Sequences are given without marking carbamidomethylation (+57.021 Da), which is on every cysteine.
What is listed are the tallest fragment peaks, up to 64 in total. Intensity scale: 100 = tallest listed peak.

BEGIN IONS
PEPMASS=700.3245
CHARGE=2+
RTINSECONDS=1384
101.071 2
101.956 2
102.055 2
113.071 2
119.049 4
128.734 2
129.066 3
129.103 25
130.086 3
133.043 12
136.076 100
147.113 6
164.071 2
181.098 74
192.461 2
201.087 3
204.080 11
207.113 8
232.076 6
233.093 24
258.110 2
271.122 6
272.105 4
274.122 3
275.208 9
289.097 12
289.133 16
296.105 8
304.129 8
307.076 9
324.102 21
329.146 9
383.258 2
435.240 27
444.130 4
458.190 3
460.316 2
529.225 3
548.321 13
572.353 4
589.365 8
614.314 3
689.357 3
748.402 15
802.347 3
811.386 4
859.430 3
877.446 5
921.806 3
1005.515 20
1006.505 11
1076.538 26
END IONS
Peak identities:
136.076,immonium Y
435.240,y3
1076.538,y10
129.103,y1-H2O
324.102,b2
1005.515,y9
289.133,internal CK
748.402,y6
548.321,y4
289.097,internal CAG
133.043,immonium C(cam)
204.080,internal CA-CO
275.208,y2
329.146,internal AGAE
296.105,a2
232.076,internal CA
147.113,y1
877.446,y7
130.086,y1-NH3
201.087,internal AE
129.066,internal AG
274.122,internal IC
859.430,y7-H2O
101.071,internal AG-CO
102.055,immonium E
258.110,internal GAE
Best candidate: YCAGAEAEICKK
Estimated confidence: confident
Other contenders: nothing close
Molecular formula: C58H94N16O20S2
Calculated mass: 1398.6272 Da
Mass error: +5.2 ppm
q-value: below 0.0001
Protein: Aspartate--tRNA(Asp/Asn) ligase (aspS, A0AA87TEY6)
Stretches of unproven order: Y1-C2, G4-A5, A7-E8

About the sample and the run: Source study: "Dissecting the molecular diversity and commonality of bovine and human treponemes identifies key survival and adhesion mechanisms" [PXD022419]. Sample conditions: material: cell pellet. Protease for the digest: trypsin. Note that the instrument was Q Exactive.